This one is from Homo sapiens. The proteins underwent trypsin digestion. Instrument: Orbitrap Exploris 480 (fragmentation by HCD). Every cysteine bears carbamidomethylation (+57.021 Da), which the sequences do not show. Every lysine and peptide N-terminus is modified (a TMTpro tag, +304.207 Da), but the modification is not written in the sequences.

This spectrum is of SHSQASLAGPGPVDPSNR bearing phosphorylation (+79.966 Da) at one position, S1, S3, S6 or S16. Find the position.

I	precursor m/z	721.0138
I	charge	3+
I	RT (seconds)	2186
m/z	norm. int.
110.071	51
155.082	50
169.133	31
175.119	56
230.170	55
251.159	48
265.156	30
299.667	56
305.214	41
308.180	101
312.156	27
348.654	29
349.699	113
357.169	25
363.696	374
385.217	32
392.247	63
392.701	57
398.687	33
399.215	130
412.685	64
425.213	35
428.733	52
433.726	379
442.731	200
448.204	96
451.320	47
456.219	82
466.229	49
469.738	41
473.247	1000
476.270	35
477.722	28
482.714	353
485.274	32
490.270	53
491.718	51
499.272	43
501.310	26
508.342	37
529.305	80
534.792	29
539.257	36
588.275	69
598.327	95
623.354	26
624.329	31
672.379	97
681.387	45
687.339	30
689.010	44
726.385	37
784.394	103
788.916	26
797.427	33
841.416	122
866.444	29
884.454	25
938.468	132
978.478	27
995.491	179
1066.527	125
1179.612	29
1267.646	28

When tested against b2(2+) at 265.156, b1 at 392.247 and b2 at 529.305, the placement at S3 holds and the placement at S1 does not. The ions b3(2+) at 348.654, b4(2+) at 412.685 and b5(2+) at 448.204 fit S3 and not S6. The ions y4 at 473.247, y9 at 938.468 and y10 at 995.491 fit S3 and not S16. S3 is the modified position, so the peptide reads SHS(+79.97)QASLAGPGPVDPSNR.

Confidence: very high, 99%
Fragment annotation: 110.071 [imm(H)] | 155.082 [GP internal] | 175.119 [y1] | 265.156 [b2(2+)] | 299.667 [b3-H3PO4(2+)] | 305.214 [intact tag] | 312.156 [PVD internal] | 348.654 [b3(2+)] | 363.696 [b4-H3PO4(2+)] | 392.247 [b1] | 392.701 [y7(2+)] | 399.215 [b5-H3PO4(2+)] | 412.685 [b4(2+)] | 442.731 [b6-H3PO4(2+)] | 448.204 [b5(2+)] | 456.219 [y4-NH3] | 466.229 [PGPVD internal] | 469.738 [y9(2+)] | 473.247 [y4] | 482.714 [b6-H2O(2+)] | 491.718 [b6(2+)] | 499.272 [b7-H3PO4(2+)] | 501.310 [a2] | 529.305 [b2] | 534.792 [b8-H3PO4(2+)] | 539.257 [b7-H2O(2+)] | 588.275 [y5] | 598.327 [b3-H3PO4] | 687.339 [y6] | 726.385 [b4-H3PO4] | 784.394 [y7] | 797.427 [b5-H3PO4] | 841.416 [y8] | 884.454 [b6-H3PO4] | 938.468 [y9] | 995.491 [y10] | 1066.527 [y11] | 1179.612 [y12]